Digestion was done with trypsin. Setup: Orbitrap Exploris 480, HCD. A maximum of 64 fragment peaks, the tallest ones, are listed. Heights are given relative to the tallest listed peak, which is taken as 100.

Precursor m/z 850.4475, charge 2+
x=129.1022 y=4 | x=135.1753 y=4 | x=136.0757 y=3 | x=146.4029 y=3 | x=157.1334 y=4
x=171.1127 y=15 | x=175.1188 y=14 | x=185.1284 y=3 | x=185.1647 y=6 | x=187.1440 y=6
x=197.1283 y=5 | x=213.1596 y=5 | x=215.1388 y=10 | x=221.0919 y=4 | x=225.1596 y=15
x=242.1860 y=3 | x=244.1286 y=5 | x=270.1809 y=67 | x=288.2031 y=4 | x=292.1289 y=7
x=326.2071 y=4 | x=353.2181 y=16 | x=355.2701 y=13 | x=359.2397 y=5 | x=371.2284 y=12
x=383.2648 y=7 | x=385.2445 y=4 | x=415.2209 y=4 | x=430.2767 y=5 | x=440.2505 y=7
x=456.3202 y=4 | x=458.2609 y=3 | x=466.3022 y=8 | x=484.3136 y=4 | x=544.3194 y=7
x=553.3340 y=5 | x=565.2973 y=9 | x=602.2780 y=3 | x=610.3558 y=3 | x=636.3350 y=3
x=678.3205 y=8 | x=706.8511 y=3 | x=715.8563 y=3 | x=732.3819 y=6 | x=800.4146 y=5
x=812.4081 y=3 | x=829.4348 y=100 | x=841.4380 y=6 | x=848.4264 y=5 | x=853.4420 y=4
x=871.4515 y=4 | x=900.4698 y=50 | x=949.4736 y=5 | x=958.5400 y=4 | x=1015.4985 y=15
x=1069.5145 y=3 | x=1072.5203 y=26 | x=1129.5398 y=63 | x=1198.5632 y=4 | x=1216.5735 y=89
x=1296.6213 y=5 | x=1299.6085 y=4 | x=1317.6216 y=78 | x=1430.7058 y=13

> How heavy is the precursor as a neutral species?
Mass (neutral) 1698.880 Da, computed as (m/z − 1.00728) × 2.

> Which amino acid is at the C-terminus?
Arginine [R].

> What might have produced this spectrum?
IGVLTSGGDAPGMNAAIR - 0.90

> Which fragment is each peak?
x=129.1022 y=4 ? | x=135.1753 y=4 ? | x=136.0757 y=3 ? | x=146.4029 y=3 ? | x=157.1334 y=4 internal AI-CO
x=171.1127 y=15 b2 | x=175.1188 y=14 y1 | x=185.1284 y=3 internal AI | x=185.1647 y=6 internal VL-CO | x=187.1440 y=6 internal LT-CO
x=197.1283 y=5 internal LT-H2O | x=213.1596 y=5 internal VL | x=215.1388 y=10 internal LT | x=221.0919 y=4 ? | x=225.1596 y=15 ?
x=242.1860 y=3 a3 | x=244.1286 y=5 ? | x=270.1809 y=67 b3 | x=288.2031 y=4 y2 | x=292.1289 y=7 ?
x=326.2071 y=4 ? | x=353.2181 y=16 ? | x=355.2701 y=13 a4 | x=359.2397 y=5 y3 | x=371.2284 y=12 internal GVLT
x=383.2648 y=7 b4 | x=385.2445 y=4 ? | x=415.2209 y=4 ? | x=430.2767 y=5 y4 | x=440.2505 y=7 ?
x=456.3202 y=4 a5 | x=458.2609 y=3 ? | x=466.3022 y=8 b5-H2O | x=484.3136 y=4 b5 | x=544.3194 y=7 y5
x=553.3340 y=5 b6-H2O | x=565.2973 y=9 ? | x=602.2780 y=3 ? | x=610.3558 y=3 b7-H2O | x=636.3350 y=3 ?
x=678.3205 y=8 ? | x=706.8511 y=3 y15-H2O++ | x=715.8563 y=3 y15++ | x=732.3819 y=6 y7 | x=800.4146 y=5 b9
x=812.4081 y=3 y8-NH3 | x=829.4348 y=100 y8 | x=841.4380 y=6 prec-H2O++ | x=848.4264 y=5 ? | x=853.4420 y=4 b10-H2O
x=871.4515 y=4 b10 | x=900.4698 y=50 y9 | x=949.4736 y=5 ? | x=958.5400 y=4 ? | x=1015.4985 y=15 y10
x=1069.5145 y=3 ? | x=1072.5203 y=26 y11 | x=1129.5398 y=63 y12 | x=1198.5632 y=4 y13-H2O | x=1216.5735 y=89 y13
x=1296.6213 y=5 ? | x=1299.6085 y=4 y14-H2O | x=1317.6216 y=78 y14 | x=1430.7058 y=13 y15

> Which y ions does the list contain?
y1, y2, y3, y4, y5, y7, y8, y9, y10, y11, y12, y13, y14 and y15.

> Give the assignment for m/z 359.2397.
The m/z 359.2397 peak is y3, meaning the last 3 residues (AIR), charge 1+.

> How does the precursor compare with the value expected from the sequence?
Theoretical m/z = 850.4434, thus error = +4.8 ppm.

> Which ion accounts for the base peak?
The identity of the m/z 829.4348 peak is y8: the last 8 residues (PGMNAAIR), charge 1+.